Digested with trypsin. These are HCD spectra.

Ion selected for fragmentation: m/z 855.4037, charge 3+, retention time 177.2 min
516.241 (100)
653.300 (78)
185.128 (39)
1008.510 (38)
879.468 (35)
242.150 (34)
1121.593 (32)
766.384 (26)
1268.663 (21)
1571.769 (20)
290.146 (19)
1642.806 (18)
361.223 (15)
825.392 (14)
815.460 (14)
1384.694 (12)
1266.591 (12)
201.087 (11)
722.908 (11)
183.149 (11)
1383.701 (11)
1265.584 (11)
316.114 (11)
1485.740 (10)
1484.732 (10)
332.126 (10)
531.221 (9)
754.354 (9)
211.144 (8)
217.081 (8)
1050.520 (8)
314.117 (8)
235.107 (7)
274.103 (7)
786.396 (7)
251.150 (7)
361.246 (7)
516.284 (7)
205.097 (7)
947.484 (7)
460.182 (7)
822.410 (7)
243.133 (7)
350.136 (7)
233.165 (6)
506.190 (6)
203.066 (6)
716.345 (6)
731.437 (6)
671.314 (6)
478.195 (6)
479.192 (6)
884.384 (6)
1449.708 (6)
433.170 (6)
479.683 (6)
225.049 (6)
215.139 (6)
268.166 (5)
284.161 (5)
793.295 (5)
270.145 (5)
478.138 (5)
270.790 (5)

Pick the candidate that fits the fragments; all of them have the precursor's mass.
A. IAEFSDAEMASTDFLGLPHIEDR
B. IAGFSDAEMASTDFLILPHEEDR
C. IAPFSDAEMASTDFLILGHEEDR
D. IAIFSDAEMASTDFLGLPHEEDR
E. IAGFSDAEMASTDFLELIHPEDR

Pick E, IAGFSDAEMASTDFLELIHPEDR. How many b and y ions match? 4 for A, 11 for B, 4 for C, 2 for D and 15 for E.

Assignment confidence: 99%
Peak identities: y4 (516.241), y5 (653.300), b2 (185.128), y8 (1008.510), y7 (879.468), b3 (242.150), y9 (1121.593), y6 (766.384), y10 (1268.663), y13 (1571.769), y2 (290.146), y14 (1642.806), y11 isotope (1384.694), internal AE (201.087), y11 (1383.701), internal DAE (316.114), y12 isotope (1485.740), y12 (1484.732), internal AEM (332.126), internal TD (217.081), internal AEM-H2O (314.117), internal FS (235.107), internal SDA (274.103), y13 2+ (786.396), internal IH (251.150), internal GF (205.097), internal LE (243.133), internal FSD (350.136), internal SD (203.066), internal HPED (479.192), internal LE-CO (215.139)